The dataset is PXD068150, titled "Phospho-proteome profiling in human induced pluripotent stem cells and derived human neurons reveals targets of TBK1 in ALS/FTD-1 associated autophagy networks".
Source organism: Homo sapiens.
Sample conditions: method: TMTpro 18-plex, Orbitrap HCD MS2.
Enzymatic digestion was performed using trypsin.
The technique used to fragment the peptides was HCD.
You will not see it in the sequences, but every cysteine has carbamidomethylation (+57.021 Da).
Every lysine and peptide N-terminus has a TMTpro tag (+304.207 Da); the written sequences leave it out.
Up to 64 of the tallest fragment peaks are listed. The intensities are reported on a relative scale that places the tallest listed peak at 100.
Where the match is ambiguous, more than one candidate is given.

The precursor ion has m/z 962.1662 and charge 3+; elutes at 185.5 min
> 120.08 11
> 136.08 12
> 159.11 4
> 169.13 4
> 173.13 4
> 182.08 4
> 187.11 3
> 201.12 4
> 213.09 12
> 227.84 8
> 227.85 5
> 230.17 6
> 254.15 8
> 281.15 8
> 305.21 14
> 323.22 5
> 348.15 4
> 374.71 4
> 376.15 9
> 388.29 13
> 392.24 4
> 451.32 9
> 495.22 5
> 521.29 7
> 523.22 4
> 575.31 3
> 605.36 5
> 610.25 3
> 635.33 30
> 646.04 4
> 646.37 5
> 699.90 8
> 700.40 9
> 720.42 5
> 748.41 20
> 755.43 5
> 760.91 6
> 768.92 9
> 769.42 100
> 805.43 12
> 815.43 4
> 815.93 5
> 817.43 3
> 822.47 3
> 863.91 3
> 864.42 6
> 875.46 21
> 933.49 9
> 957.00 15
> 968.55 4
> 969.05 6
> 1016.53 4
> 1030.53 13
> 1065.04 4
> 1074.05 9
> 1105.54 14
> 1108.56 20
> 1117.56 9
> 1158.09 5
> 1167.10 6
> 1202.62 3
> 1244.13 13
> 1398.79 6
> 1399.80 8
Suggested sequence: SENLGQGDKPDYFSSVATVVY, high, 99%
Mods: only the fixed ones | Molecular formula: C117[13C]14H200N26[15N]4O42 | Calculated monoisotopic mass: 2883.4787 Da | Mass error: -0.7 ppm | Bonds covered: 17 of 20 | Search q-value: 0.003 | Protein: Replication protein A 70 kDa DNA-binding subunit (RPA1, P27694) | Location: 450-470 | Organism: Homo sapiens | Measured neutral mass: 2883.477 Da
What each peak is: 182.08 [y_1], 281.15 [y_2], 392.24 [b_1], 521.29 [b_2], 635.33 [b_3], 748.41 [b_4], 805.43 [b_5], 933.49 [b_6], 1105.54 [b_8], 769.42 [b_9++], 875.46 [b_11++], 957.00 [b_12++], 1030.53 [b_13++], 1074.05 [b_14++], 1117.56 [b_15++], 1167.10 [b_16++], 1202.62 [b_17++], 760.91 [b_9-NH3++], 1065.04 [b_14-H2O++], 1108.56 [b_15-H2O++], 1158.09 [b_16-H2O++], 1244.13 [b_18-H2O++], 720.42 [a_4], 159.11 [int. SV-CO], 173.13 [int. TV-CO], 187.11 [int. SV], 201.12 [int. TV], 213.09 [int. PD], 376.15 [int. PDY], 523.22 [int. PDYF], 605.36 [int. GDK], 610.25 [int. PDYFS], 120.08 [Imm-F], 136.08 [Imm-Y], 305.21 [whole tag]